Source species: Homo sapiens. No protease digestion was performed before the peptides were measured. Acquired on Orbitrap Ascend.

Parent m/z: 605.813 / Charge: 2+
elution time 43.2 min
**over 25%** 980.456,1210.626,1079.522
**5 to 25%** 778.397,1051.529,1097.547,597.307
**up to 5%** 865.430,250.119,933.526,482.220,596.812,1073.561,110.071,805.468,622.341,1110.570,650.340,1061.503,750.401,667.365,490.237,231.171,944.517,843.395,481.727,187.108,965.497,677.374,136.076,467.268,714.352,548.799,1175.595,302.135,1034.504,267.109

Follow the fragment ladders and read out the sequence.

Converting the precursor at m/z 605.813 (2+) to neutral mass gives 1209.611 Da.

y series, read from the C-terminus, starting from water plus a proton (19.018):
y2 231.171: +212.153 = a gap that could be L/I + V
y 944.517: +713.346 = a gap of unknown composition
y 1073.561: +129.044 = E
How far from the last y ion to MH+? 137.06 = H

b series | from N-terminus | start H+ (1.007):
b2 267.109: +266.102 = a gap that could be E + H
b 650.340: +383.231 = a gap of unknown composition
b 778.397: +128.057 = Q
b 865.430: +87.033 = S
b 980.456: +115.026 = D
b 1079.522: +99.066 = V
From the final b ion to the whole peptide (MH+ minus water): 113.09 = L/I

These steps get as far as HE[383.231]QSDVL, leaving the gaps open. L stands for leucine or isoleucine, which have the same mass.

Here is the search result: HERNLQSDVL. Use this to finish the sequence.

The gap of 383.231 is RNL, calculated 383.228.
Total: 1209.610 Da calculated, 1209.611 Da from the precursor.

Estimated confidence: near certain, 99%
Peaks accounted for: b8 = 980.456; precursor = 1210.626; b9 = 1079.522; b6 = 778.397; a9 = 1051.529; b7 = 865.430; b8-NH3++ = 482.220; precursor-H2O++ = 596.812; y9 = 1073.561; immonium H = 110.071; a5 = 622.341; b5 = 650.340; a6 = 750.401; y2 = 231.171; y8 = 944.517; b8-H2O++ = 481.727; SDV internal = 302.135; b2 = 267.109
Likely interfering peptide: NYQKRFQNL, 2+, precursor 605.82. Ions: y5 = 677.374; y6 = 805.468; y7 = 933.526; b7 = 965.497